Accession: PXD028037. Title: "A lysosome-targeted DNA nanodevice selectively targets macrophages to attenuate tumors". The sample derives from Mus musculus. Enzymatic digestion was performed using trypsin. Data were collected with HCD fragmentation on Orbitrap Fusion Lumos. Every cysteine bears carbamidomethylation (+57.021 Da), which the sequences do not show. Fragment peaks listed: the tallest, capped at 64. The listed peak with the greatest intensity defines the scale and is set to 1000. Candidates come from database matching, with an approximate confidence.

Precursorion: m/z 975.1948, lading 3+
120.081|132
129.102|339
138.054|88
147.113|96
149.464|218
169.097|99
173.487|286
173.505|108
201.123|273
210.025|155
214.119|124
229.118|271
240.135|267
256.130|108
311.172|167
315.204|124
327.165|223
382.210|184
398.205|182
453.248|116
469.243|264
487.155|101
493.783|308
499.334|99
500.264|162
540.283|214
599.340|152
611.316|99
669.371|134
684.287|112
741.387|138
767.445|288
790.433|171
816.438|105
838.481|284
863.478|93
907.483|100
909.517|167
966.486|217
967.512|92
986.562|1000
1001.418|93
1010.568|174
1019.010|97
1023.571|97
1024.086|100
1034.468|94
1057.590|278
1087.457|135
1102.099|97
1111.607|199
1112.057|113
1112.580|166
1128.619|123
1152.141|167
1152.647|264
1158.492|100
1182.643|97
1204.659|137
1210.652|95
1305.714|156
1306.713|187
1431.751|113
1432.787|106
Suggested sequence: VKAFLADPSAFAAAAPAAAATTAAPAAAAAPAK
Posterior probability: 0.90
Lower-ranked matches: none
Chemical formula: C133H211N35O39 | Error: +0.8 ppm | Explained intensity: 33% | Cleavages seen: 10 of 32 | From protein: Large ribosomal subunit protein uL10 (Rplp0, P14869) | Species: Mus musculus | Residues the ladder does not order: V1-A15, P16-A19, P25-A26, P31-A32
Annotated peaks: imm. F at 120.081 | y1-H2O at 129.102 | y1 at 147.113 | y2-NH3 at 201.123 | internal-AAA at 214.119 | internal-AAP at 240.135 | internal-PSA at 256.130 | internal-AAAP at 311.172 | y3 at 315.204 | internal-PAAAA at 382.210 | internal-PAAAAA at 453.248 | y7 at 599.340 | y9 at 767.445 | y10 at 838.481 | y11 at 909.517 | y12 at 1010.568 | y13 at 1111.607 | y14 at 1182.643 | y16-H2O at 1306.713 | b15 at 1431.751